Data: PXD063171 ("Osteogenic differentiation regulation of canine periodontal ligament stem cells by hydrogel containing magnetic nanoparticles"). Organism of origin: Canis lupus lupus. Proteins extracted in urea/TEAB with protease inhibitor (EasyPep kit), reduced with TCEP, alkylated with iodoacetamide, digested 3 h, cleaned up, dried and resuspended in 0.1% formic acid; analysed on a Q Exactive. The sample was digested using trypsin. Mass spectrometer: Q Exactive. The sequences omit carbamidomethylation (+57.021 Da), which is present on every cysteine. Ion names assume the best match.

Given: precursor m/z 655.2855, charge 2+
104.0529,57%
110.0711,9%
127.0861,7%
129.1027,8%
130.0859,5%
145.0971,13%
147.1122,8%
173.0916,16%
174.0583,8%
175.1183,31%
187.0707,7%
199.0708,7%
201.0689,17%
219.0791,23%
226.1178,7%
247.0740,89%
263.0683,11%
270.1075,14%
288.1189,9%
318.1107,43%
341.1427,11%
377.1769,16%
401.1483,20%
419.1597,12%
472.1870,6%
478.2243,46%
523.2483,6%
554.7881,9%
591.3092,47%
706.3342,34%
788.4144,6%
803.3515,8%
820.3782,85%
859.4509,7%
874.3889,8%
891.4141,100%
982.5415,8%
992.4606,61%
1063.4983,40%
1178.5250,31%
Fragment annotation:
| m/z | ion |
|---|---|
| 175.12 | y1 +R |
| 377.18 | y3 +SD |
| 478.22 | y4 +T |
| 591.31 | y5 +I |
| 706.33 | y6 +D |
| 820.38 | y7 +N |
| 891.41 | y8 +A |
| 992.46 | y9 +T |
| 1063.50 | y10 +A |
| 1178.53 | y11 +D |
| 247.07 | b2 +MD |
| 318.11 | b3 +A |
| 419.16 | b4 +T |
| 803.35 | y7-NH3 |
| 874.39 | y8-NH3 |
| 523.25 | y10-H2O++ |
| 401.15 | b4-H2O |
| 472.19 | b5-H2O |
| 219.08 | a2 |
| 145.10 | internal AT-CO |
| 173.09 | internal AT |
| 187.07 | internal DA |
| 270.11 | internal DAT-H2O |
| 288.12 | internal DAT |
| 104.05 | Imm-M |
Assignment: MDATANDITSDR
How sure: very strong
Modified residues: none
Calculated mass: 1308.5616 Da
Precursor mass error: -3.9 ppm
Taxon: Canis lupus
Residues the ladder does not order: S10-D11